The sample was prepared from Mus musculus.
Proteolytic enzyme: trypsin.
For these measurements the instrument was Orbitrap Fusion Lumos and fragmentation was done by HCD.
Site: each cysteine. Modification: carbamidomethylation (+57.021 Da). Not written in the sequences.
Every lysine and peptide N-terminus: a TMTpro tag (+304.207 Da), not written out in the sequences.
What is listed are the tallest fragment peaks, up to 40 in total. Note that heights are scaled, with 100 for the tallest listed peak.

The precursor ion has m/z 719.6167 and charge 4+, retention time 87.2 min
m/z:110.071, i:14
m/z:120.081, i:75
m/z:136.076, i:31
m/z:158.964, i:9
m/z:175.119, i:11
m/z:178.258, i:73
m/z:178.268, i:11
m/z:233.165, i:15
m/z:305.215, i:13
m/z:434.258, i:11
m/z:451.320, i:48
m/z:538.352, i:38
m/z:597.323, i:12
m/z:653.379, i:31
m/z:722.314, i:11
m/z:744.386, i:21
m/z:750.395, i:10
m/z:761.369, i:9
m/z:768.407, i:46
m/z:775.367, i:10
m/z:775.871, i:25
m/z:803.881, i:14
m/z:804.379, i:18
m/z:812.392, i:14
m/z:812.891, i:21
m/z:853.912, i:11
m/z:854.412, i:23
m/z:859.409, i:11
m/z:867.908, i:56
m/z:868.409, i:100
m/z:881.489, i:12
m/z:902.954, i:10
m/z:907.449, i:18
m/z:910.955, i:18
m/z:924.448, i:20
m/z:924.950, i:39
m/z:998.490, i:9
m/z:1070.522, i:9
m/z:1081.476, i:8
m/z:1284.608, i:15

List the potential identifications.
  EYFYYVDHQGQLFLDDSK (99%)

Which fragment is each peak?
110.071 immonium H, 120.081 immonium F, 136.076 immonium Y, 305.215 whole tag, 434.258 b1, 451.320 y1, 538.352 y2, 597.323 b2, 653.379 y3, 744.386 b3, 750.395 y4-H2O, 768.407 y4, 775.367 b9++, 803.881 b10++, 804.379 b10++ iso1, 867.908 b11++, 868.409 b11++ iso1, 881.489 y5, 907.449 b4, 924.448 b12++, 924.950 b12++ iso1, 1070.522 b5, 1284.608 b7

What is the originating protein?
UPF0598 protein C8orf82 homolog (Q8VE95), residues 44 to 61.

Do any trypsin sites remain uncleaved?
Zero missed sites.

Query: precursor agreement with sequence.
A theoretical m/z of 719.6163 puts the error at +0.5 ppm.

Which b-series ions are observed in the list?
b1, b2, b3, b4, b5, b7, b9, b10, b11 and b12.